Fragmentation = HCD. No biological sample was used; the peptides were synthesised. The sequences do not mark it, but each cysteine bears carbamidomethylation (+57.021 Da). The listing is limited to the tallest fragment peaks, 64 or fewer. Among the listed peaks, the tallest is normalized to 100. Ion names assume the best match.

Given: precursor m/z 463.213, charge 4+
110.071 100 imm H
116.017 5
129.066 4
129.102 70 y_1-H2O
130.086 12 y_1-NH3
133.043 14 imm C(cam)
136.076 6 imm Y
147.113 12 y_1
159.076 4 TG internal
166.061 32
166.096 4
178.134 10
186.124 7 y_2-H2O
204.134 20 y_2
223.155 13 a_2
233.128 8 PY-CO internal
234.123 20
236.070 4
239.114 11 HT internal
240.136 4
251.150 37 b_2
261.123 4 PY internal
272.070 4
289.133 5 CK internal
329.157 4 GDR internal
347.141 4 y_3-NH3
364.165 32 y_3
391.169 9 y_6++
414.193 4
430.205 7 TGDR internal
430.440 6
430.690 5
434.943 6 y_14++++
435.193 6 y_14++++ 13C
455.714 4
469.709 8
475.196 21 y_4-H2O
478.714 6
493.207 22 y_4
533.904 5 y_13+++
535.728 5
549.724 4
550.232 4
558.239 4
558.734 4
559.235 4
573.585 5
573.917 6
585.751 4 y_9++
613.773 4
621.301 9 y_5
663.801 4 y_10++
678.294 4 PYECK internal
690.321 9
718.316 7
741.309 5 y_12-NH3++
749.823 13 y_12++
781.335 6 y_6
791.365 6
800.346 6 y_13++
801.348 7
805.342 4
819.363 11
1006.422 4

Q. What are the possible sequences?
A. IHTGDRPYECKECGK
ID confidence: very high